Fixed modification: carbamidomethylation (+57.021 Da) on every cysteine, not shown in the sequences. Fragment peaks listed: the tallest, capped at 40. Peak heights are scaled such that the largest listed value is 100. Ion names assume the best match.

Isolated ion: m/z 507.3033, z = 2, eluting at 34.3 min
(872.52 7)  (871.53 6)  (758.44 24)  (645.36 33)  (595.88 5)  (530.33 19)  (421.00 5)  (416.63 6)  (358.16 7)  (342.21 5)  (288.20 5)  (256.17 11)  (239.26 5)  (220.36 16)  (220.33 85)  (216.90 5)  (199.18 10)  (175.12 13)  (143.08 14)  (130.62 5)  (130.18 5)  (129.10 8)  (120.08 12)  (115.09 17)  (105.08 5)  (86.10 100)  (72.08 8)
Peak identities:
| m/z | ion |
|---|---|
| 175.12 | y1 |
| 288.20 | y2 |
| 530.33 | y4 |
| 645.36 | y5 |
| 758.44 | y6 |
| 871.53 | y7 |
| 143.08 | b2 |
| 256.17 | b3 |
| 115.09 | a2 |
| 358.16 | int(LDE) |
| 86.10 | L/I immonium |
| 872.52 | y7 M+1 |
Best match: AALLDEILR [99%]
Mods: none
Formula: C45H80N12O14
Theoretical neutral mass: 1012.5917 Da
Precursor error: +0.3 ppm
Intensity explained: 58%
Cleavages seen: 6 of 8
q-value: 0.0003
Neutral mass: 1012.592 Da

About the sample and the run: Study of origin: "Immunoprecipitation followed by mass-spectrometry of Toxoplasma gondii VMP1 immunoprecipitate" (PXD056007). Species of origin: Toxoplasma gondii RH. The sample: strain: RH TIR1; material: tachyzoites grown in human foreskin fibroblasts; genotype: VMP1 auxin-inducible degron, HA-tagged; treatment: no auxin (IAA); time: 48 h post-infection; extract: anti-HA immunoprecipitate. Digestion: trypsin. MS2 spectra: HCD, acquired on Q Exactive HF.